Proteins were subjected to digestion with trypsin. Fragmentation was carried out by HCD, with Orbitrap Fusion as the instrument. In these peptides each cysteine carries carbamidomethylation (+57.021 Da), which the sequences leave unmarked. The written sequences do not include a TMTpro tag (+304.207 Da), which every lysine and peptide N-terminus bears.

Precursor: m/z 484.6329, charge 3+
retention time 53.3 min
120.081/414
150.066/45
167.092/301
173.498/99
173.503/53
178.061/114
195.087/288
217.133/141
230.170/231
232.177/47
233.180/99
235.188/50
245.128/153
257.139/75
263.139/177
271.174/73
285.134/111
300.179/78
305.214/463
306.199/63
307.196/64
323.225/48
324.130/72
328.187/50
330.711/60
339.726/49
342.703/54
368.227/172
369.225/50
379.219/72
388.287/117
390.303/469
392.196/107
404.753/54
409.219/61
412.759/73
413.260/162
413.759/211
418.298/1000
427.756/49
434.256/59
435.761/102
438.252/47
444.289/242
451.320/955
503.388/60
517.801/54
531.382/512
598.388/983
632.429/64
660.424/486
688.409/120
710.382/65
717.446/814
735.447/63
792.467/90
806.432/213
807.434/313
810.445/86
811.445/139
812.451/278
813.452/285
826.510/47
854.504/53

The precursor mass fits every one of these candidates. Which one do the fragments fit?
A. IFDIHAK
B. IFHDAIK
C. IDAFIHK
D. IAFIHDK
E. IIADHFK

E = IIADHFK.

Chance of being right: 95%
Interpreted peaks:
120.081: F immonium
257.139: int(HF-CO)
285.134: int(HF)
305.214: tag ion
324.130: int(ADH)
368.227: y(3)++
390.303: a(1)
418.298: b(1)
427.756: b(5)++
451.320: y(1)
503.388: a(2)
517.801: y(6)++
531.382: b(2)
598.388: y(2)
717.446: b(4)
735.447: y(3)
826.510: a(5)
854.504: b(5)